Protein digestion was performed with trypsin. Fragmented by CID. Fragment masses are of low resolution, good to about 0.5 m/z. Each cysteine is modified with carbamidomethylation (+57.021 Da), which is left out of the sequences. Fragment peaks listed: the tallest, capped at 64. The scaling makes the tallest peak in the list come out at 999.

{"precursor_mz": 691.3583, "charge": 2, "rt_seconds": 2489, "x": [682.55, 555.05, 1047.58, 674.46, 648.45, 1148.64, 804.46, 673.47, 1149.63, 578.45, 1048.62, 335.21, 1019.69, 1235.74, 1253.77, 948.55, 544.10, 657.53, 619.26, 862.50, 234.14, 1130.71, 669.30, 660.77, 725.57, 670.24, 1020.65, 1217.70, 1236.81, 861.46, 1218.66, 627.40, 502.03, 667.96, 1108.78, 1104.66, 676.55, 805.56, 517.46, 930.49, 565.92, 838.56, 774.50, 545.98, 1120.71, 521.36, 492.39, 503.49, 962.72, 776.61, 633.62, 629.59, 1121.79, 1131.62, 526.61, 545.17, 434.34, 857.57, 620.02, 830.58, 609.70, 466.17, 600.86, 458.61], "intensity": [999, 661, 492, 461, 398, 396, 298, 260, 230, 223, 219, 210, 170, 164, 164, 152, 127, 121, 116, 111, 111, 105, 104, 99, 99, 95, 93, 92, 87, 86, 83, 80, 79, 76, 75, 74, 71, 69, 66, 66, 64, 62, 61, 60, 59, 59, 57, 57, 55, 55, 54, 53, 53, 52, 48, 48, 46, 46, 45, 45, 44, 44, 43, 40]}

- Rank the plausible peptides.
  SGEGGRLFGSVTSK (prob. 0.99)

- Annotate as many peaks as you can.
  m/z 234.14: y2
m/z 335.21: y3
m/z 434.34: y4
m/z 521.36: y5
m/z 578.45: y6
m/z 725.57: y7
m/z 838.56: y8
m/z 526.61: y10^2
m/z 1108.78: y11
m/z 555.05: y11^2
m/z 619.26: y12^2
m/z 544.10: b6
m/z 657.53: b7
m/z 804.46: b8
m/z 861.46: b9
m/z 948.55: b10
m/z 1047.58: b11
m/z 1148.64: b12
m/z 1235.74: b13
m/z 503.49: y5-H2O
m/z 930.49: b10-H2O
m/z 1130.71: b12-H2O
m/z 1217.70: b13-H2O
m/z 1019.69: a11
m/z 1120.71: a12
m/z 682.55: precursor-H2O^2
m/z 545.17: b6 iso1
m/z 805.56: b8 iso1
m/z 1048.62: b11 iso1
m/z 1149.63: b12 iso1
m/z 1236.81: b13 iso1